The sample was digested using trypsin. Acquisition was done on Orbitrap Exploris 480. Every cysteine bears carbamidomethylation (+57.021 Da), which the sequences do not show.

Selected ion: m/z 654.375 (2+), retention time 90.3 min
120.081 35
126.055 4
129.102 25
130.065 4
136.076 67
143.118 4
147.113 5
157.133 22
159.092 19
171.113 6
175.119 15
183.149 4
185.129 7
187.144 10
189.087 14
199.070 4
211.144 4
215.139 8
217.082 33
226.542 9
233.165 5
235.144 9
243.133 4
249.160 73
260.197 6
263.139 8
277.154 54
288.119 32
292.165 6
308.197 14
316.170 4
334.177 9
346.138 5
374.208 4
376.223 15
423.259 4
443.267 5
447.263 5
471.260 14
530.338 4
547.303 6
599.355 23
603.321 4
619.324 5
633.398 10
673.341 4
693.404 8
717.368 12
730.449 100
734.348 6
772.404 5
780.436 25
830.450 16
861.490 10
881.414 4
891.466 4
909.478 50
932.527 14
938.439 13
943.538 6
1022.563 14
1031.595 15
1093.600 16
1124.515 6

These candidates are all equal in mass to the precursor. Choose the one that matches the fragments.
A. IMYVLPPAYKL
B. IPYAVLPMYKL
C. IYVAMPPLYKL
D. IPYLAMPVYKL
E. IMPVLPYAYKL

Option C. Matched b and y ion counts: 2 for A, 4 for B, 11 for C, 4 for D and 2 for E.

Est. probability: 0.99
Fragment assignments:
260.197  y2
423.259  y3
633.398  y5
730.449  y6
861.490  y7
932.527  y8
1031.595  y9
277.154  b2
376.223  b3
447.263  b4
772.404  b7
249.160  a2
308.197  internal-PPL
334.177  internal-YVA
374.208  internal-PLY
471.260  internal-PPLY
599.355  internal-PPLYK
136.076  Y immonium